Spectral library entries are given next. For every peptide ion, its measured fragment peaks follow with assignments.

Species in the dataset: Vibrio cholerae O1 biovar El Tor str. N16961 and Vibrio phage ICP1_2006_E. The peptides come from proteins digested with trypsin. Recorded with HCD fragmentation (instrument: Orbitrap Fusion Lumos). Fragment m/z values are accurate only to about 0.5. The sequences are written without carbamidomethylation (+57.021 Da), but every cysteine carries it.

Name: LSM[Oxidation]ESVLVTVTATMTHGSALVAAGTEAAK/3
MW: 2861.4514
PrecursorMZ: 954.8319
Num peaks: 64
147.07 15 y1
173.08 21 a2
185.10 12
200.10 13 y2-H2O
201.10 25 b2
213.08 17
218.15 18 y2
234.99 17
239.05 19 b4++
277.04 24
282.10 23
284.09 10
289.13 29 y3
296.06 12
298.17 12
300.14 17
314.14 13
316.11 14
330.10 20 b3-H2O
346.00 16
348.10 14 b3
364.02 28
369.04 12
385.11 12
395.10 12
401.11 10 y4-NH3
412.16 13
413.13 14
418.15 14 y4
430.15 10
433.04 15
451.06 12
477.09 11 b4
482.12 12
483.19 11
501.07 11
514.12 10
519.22 16 y5
532.08 12
564.20 10 b5
567.14 11
576.19 24 y6
647.26 20 y7
648.16 12
718.27 35 y8
719.34 13 y8 13C
808.47 10 y17++
817.39 16 y9
826.20 20
894.65 14 y19++
930.40 12 y10
944.58 12
994.65 19 y21++
1002.56 11
1101.44 100
1102.41 22
1145.47 37 y13
1146.45 31 y13 13C
1282.52 24 y14
1283.48 22 y14 13C
1383.48 14
1384.66 17
1616.62 10
1687.56 10
Estimated confidence: high

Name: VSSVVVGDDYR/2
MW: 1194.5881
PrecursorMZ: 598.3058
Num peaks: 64
136.06 9 imm. Y
141.03 6
154.09 5
157.02 4 y1-H2O
157.99 6 y1-NH3
159.07 25 a2
169.07 13 b2-H2O
171.11 12
175.11 19 y1
184.17 6
187.05 19 b2
199.11 9
200.10 5
206.06 2
211.09 3
238.06 20
239.08 5
240.11 4
241.11 4
251.04 6
256.09 46 b3-H2O
257.09 3
268.16 4
274.06 11 b3
286.11 6
288.03 7
310.10 4
321.08 10 y2-NH3
327.10 7
328.11 3
337.14 5
338.11 100 y2
339.07 11
345.16 5 a4
355.11 13 b4-H2O
373.09 9 b4
376.06 4
387.12 5
394.07 3
423.07 3
427.22 2
436.12 4 y3-NH3
444.12 3
453.12 20 y3
454.08 6 y3 13C
498.05 4
520.24 6
538.17 12
568.10 5 y4
580.20 32
608.17 4 y5-NH3
625.17 28 y5
626.11 3 y5 13C
707.17 3 y6-NH3
724.16 34 y6
725.19 10 y6 13C
823.25 36 y7
824.24 10 y7 13C
922.30 7 y8
923.39 3 y8 13C
1009.29 10 y9
1010.36 4 y9 13C
1096.34 9 y10
1097.37 3 y10 13C
Estimated confidence: high

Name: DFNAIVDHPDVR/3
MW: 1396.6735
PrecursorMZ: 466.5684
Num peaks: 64
120.08 62 imm. F
121.10 4
130.03 7
141.06 5
142.05 3
156.09 3
157.14 12
158.08 23 y1-NH3
169.04 3
172.04 5
175.14 30 y1
176.03 4
185.13 10
186.09 18
189.08 4
190.06 6
213.04 5
217.07 10
218.06 10
225.09 6
235.08 96 a2
236.07 12
237.12 3
239.13 3
240.09 3
243.49 3
245.06 4 b2-H2O
253.07 11
254.11 7
257.13 6 y2-NH3
262.09 3
263.11 8 b2
274.12 100 y2
275.13 12
281.06 3
282.06 5
288.10 3
299.16 10
312.12 11 y5++
332.06 4
334.03 4
350.05 4
352.14 8
369.68 6 y6++
372.11 4 y3-NH3
377.01 4 b3
389.11 6 y3
410.22 3
419.18 3 y7++
449.14 3
469.14 7 y4-NH3
486.16 34 y4
487.20 7 y4 13C
564.05 6
605.18 3
606.18 4 y5-NH3
623.21 48 y5
624.22 14 y5 13C
738.27 13 y6
739.19 5 y6 13C
837.32 15 y7
838.34 7 y7 13C
847.21 3
950.38 3 y8
Estimated confidence: high

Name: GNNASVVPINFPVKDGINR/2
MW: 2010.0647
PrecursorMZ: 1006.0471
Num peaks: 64
158.08 6 y1-NH3
172.06 9 b2
175.16 10 y1
183.13 8
186.05 7
197.02 8
209.07 6
211.12 8
239.07 7
240.09 6
255.08 11
269.06 11 b3-NH3
272.05 11 y2-NH3
286.05 13 b3
295.04 9
325.13 23
340.09 19 b4-NH3
357.05 7 b4
358.09 6
381.09 8
382.13 6
392.01 18
409.07 12
409.93 11
411.09 8
422.16 9
427.02 7 b5-NH3
437.07 7
444.08 10 b5
445.11 8
454.09 6
456.12 7
459.18 95 y4
460.13 32 y4 13C
462.98 7
464.13 7
472.12 8
480.17 10
490.99 18
498.09 9
508.07 17
509.19 7
525.13 14 b6-H2O
526.17 16 b6-NH3
543.13 7 b6
685.31 7
686.26 6
702.18 7 y6
898.36 28 y8
899.36 21
906.33 9
1046.42 10
1160.45 12
1273.69 8
1352.58 9 y12-NH3
1353.60 13
1369.57 42 y12
1370.58 100
1371.53 40
1468.60 9 y13
1469.67 24
1470.66 14
1568.72 10
1655.75 7
Estimated confidence: high